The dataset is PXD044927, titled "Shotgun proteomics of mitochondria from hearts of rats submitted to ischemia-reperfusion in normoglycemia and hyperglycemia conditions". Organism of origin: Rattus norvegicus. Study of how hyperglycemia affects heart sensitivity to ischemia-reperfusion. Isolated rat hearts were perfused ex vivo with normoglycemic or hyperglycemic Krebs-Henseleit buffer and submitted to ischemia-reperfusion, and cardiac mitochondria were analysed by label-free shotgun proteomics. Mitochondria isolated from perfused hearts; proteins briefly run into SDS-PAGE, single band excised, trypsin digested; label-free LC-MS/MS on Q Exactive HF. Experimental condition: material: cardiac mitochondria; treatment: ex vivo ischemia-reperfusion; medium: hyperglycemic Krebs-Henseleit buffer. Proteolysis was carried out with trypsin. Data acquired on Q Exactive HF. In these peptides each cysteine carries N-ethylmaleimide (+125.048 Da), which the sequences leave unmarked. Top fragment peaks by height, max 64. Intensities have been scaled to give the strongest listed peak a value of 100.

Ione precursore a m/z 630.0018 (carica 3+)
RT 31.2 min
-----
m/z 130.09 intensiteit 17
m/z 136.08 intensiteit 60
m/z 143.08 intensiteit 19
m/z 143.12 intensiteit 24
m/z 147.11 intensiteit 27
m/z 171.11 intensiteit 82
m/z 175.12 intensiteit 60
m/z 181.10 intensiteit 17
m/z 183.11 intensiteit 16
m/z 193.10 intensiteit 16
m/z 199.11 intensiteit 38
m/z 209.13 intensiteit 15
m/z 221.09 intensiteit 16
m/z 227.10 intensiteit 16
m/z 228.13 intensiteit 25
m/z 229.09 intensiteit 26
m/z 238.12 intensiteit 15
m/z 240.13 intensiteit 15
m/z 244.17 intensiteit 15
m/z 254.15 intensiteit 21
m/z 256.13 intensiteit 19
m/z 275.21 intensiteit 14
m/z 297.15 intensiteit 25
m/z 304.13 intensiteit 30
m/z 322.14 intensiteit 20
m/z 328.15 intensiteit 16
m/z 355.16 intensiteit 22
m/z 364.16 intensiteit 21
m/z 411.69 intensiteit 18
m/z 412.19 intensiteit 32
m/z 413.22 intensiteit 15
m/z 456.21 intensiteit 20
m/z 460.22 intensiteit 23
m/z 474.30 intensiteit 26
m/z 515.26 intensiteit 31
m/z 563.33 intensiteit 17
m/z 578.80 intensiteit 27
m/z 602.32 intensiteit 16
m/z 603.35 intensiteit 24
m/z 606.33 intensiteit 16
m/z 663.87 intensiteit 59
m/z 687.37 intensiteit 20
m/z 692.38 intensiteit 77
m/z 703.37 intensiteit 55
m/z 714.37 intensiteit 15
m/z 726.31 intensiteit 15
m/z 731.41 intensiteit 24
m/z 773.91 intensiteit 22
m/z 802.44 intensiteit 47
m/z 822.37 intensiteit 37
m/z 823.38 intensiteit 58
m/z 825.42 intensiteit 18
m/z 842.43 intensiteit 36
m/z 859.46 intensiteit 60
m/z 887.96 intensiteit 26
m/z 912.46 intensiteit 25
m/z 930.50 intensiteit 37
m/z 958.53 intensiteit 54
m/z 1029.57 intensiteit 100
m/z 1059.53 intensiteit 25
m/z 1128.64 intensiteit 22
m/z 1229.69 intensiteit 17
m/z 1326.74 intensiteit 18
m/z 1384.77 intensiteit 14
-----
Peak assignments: 147.11 is y1; 275.21 is y2; 474.30 is y4; 603.35 is y5; 859.46 is y7; 958.53 is y8; 1029.57 is y9; 1128.64 is y10; 1229.69 is y11; 1326.74 is y12; 663.87 is y12²⁺; 692.38 is y13²⁺; 773.91 is y14²⁺; 887.96 is y17²⁺; 171.11 is b2; 228.13 is b3; 130.09 is y1-NH3; 714.37 is y6-NH3; 842.43 is y7-NH3; 606.33 is y11-H2O²⁺; 912.46 is b10-H2O; 143.12 is a2; 193.10 is int. YG-CO; 221.09 is int. YG; 229.09 is int. GGN; 238.12 is int. GPT-H2O; 256.13 is int. GPT; 136.08 is Imm-Y
Rank 1: LGGNYGPTVAVQQEAQKK (very high)
Molecular formula: C82H134N24O27 | Precursor error: -0.8 ppm | Bonds covered: 15 of 17 | Protein: Branched-chain-amino-acid aminotransferase, mitochondrial (Bcat2, O35854) | Organism: Rattus norvegicus | Order taken from the database: A15-Q16
Probably co-isolated: TPEQVTEIANR [z=2] - 175.12 is y1; 199.11 is b2; 328.15 is b3; 456.21 is b4; 602.32 is y5; 703.37 is y6; 802.44 is y7; 930.50 is y8